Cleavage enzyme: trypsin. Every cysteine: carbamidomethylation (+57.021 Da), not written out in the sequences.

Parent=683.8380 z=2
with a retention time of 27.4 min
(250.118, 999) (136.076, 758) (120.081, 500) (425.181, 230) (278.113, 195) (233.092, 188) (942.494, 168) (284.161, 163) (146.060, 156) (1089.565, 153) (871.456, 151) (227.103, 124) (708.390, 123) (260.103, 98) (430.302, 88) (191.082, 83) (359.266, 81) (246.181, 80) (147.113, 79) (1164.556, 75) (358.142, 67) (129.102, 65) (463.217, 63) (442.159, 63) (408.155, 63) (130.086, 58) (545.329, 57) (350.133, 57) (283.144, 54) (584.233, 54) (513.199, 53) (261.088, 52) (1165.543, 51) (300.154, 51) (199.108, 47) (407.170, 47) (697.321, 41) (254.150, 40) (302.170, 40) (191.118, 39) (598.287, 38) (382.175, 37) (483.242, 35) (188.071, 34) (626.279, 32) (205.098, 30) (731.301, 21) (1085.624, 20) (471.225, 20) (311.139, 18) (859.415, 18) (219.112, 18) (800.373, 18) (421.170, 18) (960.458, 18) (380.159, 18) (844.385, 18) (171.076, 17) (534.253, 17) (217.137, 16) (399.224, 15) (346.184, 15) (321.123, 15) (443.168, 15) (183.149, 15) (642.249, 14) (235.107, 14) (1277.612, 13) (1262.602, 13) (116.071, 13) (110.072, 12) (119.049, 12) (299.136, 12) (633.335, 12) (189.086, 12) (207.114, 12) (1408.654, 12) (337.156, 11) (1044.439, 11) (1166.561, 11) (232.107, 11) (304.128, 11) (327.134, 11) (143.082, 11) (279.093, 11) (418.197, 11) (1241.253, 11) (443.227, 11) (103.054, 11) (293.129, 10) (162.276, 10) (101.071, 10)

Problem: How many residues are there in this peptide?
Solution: The peptide has 11 residues.

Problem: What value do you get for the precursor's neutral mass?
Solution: It is 1365.661 Da, since (m/z − 1.00728) × 2 gives that value.

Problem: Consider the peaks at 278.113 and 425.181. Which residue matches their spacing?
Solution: Spacing 147.068 -> phenylalanine (F), residue mass 147.068.

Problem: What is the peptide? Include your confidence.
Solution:
#1 NYFAYYDALVK, 0.99

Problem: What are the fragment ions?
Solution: [(120.081, "imm. F"), (129.102, "y1-H2O+"), (130.086, "y1-NH3+"), (136.076, "imm. Y"), (147.113, "y1+"), (191.118, "FA-CO internal"), (207.114, "AY-CO internal"), (219.112, "FA internal"), (235.107, "AY internal"), (246.181, "y2+"), (250.118, "a2+"), (260.103, "b2-H2O+"), (261.088, "b2-NH3+"), (278.113, "b2+"), (279.093, "YD internal"), (283.144, "YF-CO internal"), (299.136, "YY-CO internal"), (300.154, "DAL internal"), (311.139, "YF internal"), (327.134, "YY internal"), (346.184, "y6-NH3++"), (350.133, "YDA internal"), (359.266, "y3+"), (382.175, "YFA internal"), (399.224, "DALV internal"), (407.170, "b3-H2O+"), (408.155, "b3-NH3+"), (425.181, "b3+"), (430.302, "y4+"), (442.159, "YYD internal"), (443.168, "YYD internal 13C"), (463.217, "YDAL internal"), (513.199, "AYYD internal"), (545.329, "y5+"), (642.249, "b5-NH3+"), (708.390, "y6+"), (871.456, "y7+"), (942.494, "y8+"), (1089.565, "y9+")]
Probable co-eluting peptide: STILPEMIGFTYNVHNGR (3+, m/z 683.68): b2+ 189.086, b3+ 302.170, y4+ 483.242, y7+ 859.415, y8+ 960.458, y10+ 1164.556